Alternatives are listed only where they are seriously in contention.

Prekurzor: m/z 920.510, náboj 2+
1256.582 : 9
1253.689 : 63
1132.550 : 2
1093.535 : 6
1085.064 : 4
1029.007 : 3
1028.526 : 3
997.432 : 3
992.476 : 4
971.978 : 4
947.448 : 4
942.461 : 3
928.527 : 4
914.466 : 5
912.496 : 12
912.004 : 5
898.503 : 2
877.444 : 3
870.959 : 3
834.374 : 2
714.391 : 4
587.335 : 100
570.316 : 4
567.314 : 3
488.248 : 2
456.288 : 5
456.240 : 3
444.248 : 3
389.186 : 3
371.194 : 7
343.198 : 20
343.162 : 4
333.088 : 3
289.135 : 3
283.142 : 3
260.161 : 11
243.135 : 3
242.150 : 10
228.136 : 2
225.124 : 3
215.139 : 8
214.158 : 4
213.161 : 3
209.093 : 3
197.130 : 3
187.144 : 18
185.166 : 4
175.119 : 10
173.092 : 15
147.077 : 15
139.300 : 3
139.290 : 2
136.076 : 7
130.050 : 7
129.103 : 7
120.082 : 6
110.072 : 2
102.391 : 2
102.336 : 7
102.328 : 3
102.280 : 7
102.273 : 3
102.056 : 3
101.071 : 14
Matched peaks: [(175.119, "y1+ +R"), (587.335, "y5+"), (928.527, "y8+ +ILD"), (870.959, "y16++"), (213.161, "b2+ +VI"), (456.288, "b5+ +AAT"), (570.316, "b6+ +N"), (912.496, "b9+ +RAD"), (1253.689, "b12+ +ILD"), (289.135, "y2-NH3+"), (185.166, "a2+"), (912.004, "parent-NH3++"), (173.092, "internal AT")]
Likeliest peptide: VIAATNRADILDPALMR
How sure: strong, 90%
Lower-ranked matches: none found
PTMs: none
Molecular formula: C79H138N24O24S
Cleavages seen: 7 of 16
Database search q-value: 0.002
Order not fixed by the main ion series: A3-T5, R7-D9, I10-D12, P13-M16

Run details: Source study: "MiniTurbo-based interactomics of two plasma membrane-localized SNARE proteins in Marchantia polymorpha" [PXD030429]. Species sampled: Marchantia polymorpha. The sample was digested using trypsin. Instrument used: Q Exactive. Fragmentation used: HCD.